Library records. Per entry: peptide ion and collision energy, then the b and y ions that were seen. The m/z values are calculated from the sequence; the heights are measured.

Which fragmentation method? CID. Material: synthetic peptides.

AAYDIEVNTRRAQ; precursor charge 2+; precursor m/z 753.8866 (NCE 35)
374.215 [4] "y3"
421.172 [8] "b4"
422.741 [27] "y7^2"
487.262 [2] "y8^2"
534.256 [5] "b5"
543.804 [100] "y9^2"
567.283 [3] "b10^2"
601.318 [8] "y10^2"
631.363 [10] "y5"
645.333 [24] "b11^2"
663.298 [7] "b6"
680.852 [40] "b12^2"
682.849 [9] "y11^2"
718.368 [11] "y12^2"
745.406 [35] "y6"
762.367 [3] "b7"
844.475 [4] "y7"
876.410 [1] "b8"
973.517 [4] "y8"
1086.601 [2] "y9"
1133.559 [3] "b10"
1201.628 [2] "y10"
1360.697 [4] "b12"

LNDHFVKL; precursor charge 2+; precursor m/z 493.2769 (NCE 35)
228.134 [12] "b2"
260.197 [26] "y2"
322.200 [2] "y5^2"
343.161 [7] "b3"
359.265 [12] "y3"
363.682 [2] "b6^2"
379.713 [2] "y6^2"
427.730 [69] "b7^2"
436.735 [57] "y7^2"
480.220 [8] "b4"
506.334 [9] "y4"
627.289 [20] "b5"
643.393 [14] "y5"
726.357 [100] "b6"
758.420 [22] "y6"
854.452 [10] "b7"
872.462 [10] "y7"

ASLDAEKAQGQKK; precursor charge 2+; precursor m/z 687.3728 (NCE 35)
275.208 [8] "y2"
358.185 [3] "b7^2"
387.187 [16] "b4"
393.703 [3] "b8^2"
403.266 [3] "y3"
460.288 [31] "y4"
494.283 [59] "y9^2"
551.796 [51] "y10^2"
587.267 [25] "b6"
588.346 [46] "y5"
608.338 [90] "y11^2"
614.320 [33] "b12^2"
651.854 [38] "y12^2"
659.383 [100] "y6"
715.362 [10] "b7"
786.399 [21] "b8"
787.478 [85] "y7"
914.458 [34] "b9"
916.521 [31] "y8"
971.479 [8] "b10"
987.558 [44] "y9"
1099.538 [44] "b11"
1102.585 [8] "y10"
1227.633 [33] "b12"

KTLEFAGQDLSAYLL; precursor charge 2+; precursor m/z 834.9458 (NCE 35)
245.186 [5] "y2"
343.234 [1] "b3"
374.205 [3] "b7^2"
408.249 [7] "y3"
472.277 [11] "b4"
479.286 [3] "y4"
495.748 [2] "b9^2"
566.318 [6] "y5"
595.806 [3] "b11^2"
619.345 [12] "b5"
631.325 [6] "b12^2"
679.403 [7] "y6"
690.382 [26] "b6"
712.856 [26] "b13^2"
747.404 [14] "b7"
769.398 [100] "b14^2"
794.429 [9] "y7"
875.462 [12] "b8"
922.488 [3] "y8"
979.509 [9] "y9"
990.489 [6] "b9"
1050.547 [7] "y10"
1103.573 [14] "b10"
1190.605 [12] "b11"
1197.615 [8] "y11"
1261.642 [24] "b12"
1326.658 [3] "y12"
1424.706 [31] "b13"
1439.742 [2] "y13"

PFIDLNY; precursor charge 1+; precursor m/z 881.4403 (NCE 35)
296.124 [3] "y2"
358.213 [14] "b3"
409.208 [2] "y3"
473.239 [100] "b4"
524.235 [6] "y4"
586.324 [80] "b5"
637.319 [11] "y5"
700.366 [67] "b6"
784.388 [1] "y6"

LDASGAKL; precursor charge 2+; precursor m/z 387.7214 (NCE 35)
132.102 [6] "y1"
229.118 [61] "b2"
260.197 [9] "y2"
273.666 [1] "y6^2"
300.155 [15] "b3"
322.174 [4] "b7^2"
331.234 [4] "y3"
475.287 [30] "y5"
515.246 [7] "b6"
546.325 [100] "y6"
643.341 [16] "b7"
661.352 [20] "y7"

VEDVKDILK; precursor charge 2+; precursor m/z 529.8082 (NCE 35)
229.118 [29] "b2"
244.658 [4] "y4^2"
260.197 [12] "y2"
344.145 [34] "b3"
358.239 [17] "y6^2"
373.281 [46] "y3"
400.213 [7] "b7^2"
415.753 [93] "y7^2"
443.214 [11] "b4"
456.755 [4] "b8^2"
480.274 [70] "y8^2"
488.308 [20] "y4"
571.309 [7] "b5"
616.403 [39] "y5"
686.336 [41] "b6"
715.471 [38] "y6"
799.420 [24] "b7"
830.498 [100] "y7"
912.504 [42] "b8"
959.541 [10] "y8"